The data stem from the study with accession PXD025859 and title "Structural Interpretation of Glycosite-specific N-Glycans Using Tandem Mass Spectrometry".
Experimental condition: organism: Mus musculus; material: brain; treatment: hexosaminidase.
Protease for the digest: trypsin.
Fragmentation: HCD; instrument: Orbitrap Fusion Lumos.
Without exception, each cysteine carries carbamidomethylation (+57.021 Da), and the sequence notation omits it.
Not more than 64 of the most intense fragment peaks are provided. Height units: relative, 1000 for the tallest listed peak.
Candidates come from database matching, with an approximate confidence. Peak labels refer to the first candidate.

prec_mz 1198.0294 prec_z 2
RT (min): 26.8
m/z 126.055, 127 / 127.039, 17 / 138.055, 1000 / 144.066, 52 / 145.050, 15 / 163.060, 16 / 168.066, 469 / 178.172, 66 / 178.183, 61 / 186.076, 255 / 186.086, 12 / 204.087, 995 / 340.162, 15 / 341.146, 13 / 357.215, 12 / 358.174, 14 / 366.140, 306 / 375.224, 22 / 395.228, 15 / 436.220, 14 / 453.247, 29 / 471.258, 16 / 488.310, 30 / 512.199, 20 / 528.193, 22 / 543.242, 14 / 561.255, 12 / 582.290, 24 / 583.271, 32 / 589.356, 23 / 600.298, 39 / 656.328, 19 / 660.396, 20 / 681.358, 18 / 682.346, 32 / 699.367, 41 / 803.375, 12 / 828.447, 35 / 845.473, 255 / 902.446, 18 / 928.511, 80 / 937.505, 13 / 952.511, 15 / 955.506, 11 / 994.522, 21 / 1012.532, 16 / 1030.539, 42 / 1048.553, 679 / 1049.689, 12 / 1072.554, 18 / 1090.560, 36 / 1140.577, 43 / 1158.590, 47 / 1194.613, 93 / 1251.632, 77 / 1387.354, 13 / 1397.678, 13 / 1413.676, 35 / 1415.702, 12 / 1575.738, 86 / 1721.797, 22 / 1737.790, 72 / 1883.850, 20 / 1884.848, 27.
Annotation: 375.224: y_3 +EVK; 488.310: y_4 +I; 589.356: y_5 +T; 660.396: y_6 +A; 186.086: b_2 +AN; 358.174: b_4 +AT; 471.258: b_5 +I; 600.298: b_6 +E; 699.367: b_7 +V; 357.215: y_3-H2O; 340.162: b_4-H2O; 341.146: b_4-NH3; 453.247: b_5-H2O; 582.290: b_6-H2O; 583.271: b_6-NH3; 681.358: b_7-H2O; 682.346: b_7-NH3; 138.055: oxonium HexNAc fragment; 144.066: oxonium HexNAc fragment; 168.066: oxonium HexNAc-2H2O; 186.076: oxonium HexNAc-H2O; 204.087: oxonium HexNAc; 366.140: oxonium HexHexNAc; 512.199: oxonium HexHexNAcFuc; 528.193: oxonium Hex2HexNAc; 845.473: Y0; 1048.553: Y1; 1194.613: Y1+Fuc; 1251.632: Y2; 1397.678: Y2+Fuc; 1413.676: Y3; 1575.738: Y4; 1737.790: Y5
First choice: ANATIEVK carrying about 1550 Da of N-glycan of unsettled composition
How sure: very likely
Measured neutral mass: 2394.044 Da